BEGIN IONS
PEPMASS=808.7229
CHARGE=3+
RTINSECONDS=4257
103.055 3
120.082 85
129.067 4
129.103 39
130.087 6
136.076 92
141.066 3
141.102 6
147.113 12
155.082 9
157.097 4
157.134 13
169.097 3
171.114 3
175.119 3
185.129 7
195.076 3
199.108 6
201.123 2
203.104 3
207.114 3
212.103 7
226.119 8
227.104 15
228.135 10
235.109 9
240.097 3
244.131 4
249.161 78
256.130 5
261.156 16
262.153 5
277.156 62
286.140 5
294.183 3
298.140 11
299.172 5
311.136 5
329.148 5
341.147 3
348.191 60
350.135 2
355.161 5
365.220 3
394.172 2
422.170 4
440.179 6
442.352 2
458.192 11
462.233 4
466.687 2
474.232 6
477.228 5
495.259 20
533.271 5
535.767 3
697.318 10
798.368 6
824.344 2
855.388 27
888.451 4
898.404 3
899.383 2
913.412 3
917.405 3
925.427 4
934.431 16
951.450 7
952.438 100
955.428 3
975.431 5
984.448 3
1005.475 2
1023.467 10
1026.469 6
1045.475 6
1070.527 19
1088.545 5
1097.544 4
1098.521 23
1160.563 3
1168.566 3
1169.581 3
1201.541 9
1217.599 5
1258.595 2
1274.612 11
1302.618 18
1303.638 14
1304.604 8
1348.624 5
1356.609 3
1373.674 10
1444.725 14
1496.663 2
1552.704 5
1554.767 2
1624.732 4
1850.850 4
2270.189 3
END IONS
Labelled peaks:
147.11 y1 +K
261.16 y2 +N
495.26 y4 +FS
697.32 y6 +SD
798.37 y7 +T
855.39 y8 +G
952.44 y9 +P
1023.47 y10 +A
925.43 y18++
277.16 b2 +LY
348.19 b3 +A
951.45 b9
1098.52 b10 +F
1302.62 b12 +FG
129.10 y1-H2O
130.09 y1-NH3
244.13 y2-NH3
1005.48 y10-H2O
934.43 b9-NH3
249.16 a2
1070.53 a10
129.07 internal AG
141.10 internal AP-CO
155.08 internal PG
157.10 internal GV
157.13 internal AI-CO
169.10 internal AP
171.11 internal VA
185.13 internal AI
207.11 internal YA-CO
212.10 internal NP
226.12 internal APG
228.14 internal IN
235.11 internal YA
256.13 internal PGT
299.17 internal AIN
350.14 internal SDF
458.19 internal PGTSD
462.23 internal YAIN
120.08 Imm-F
136.08 Imm-Y
Best hit: LYAINPEAGFFGVAPGTSDFSNK + a sodium ion in place of a proton (+21.982 Da) (site open) [good, 90%]
Precursor neutral mass: 2423.147 Da

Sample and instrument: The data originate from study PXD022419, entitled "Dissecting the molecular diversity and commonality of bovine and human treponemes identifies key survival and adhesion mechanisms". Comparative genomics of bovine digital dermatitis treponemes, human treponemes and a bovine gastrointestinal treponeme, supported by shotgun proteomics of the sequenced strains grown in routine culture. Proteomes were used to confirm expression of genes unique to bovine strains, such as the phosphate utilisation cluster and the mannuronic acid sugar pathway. The sample: material: cell pellet. The digesting enzyme was trypsin. Mass spectrometer: Q Exactive.